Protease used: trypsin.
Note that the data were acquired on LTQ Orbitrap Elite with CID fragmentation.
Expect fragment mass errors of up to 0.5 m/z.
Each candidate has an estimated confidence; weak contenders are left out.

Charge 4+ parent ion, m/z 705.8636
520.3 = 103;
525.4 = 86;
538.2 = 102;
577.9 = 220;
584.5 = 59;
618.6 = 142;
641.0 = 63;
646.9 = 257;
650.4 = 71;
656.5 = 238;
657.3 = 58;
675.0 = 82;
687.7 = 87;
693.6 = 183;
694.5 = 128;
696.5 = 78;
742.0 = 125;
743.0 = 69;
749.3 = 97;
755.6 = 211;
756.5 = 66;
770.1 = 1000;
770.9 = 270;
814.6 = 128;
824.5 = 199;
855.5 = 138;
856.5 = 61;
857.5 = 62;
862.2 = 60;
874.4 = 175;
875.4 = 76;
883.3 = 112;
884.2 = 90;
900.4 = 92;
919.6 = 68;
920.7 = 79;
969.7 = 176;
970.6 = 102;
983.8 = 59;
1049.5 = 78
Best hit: GNKK[Acetyl]KPGMPNVSNDLSQKLYATMEK
P(correct): 0.30
Not ruled out: GNKKK[Acetyl]PGMPNVSNDLSQKLYATMEK (confidence 0.30); GNK[Acetyl]KKPGMPNVSNDLSQKLYATMEK (confidence 0.25)
The peaks do not settle the modification site.
Protein's organism: Homo sapiens
Peak identities (top candidate): b14^2 755.6, y14^2 814.6, b8 883.3, b17^2 919.6, y17^2 969.7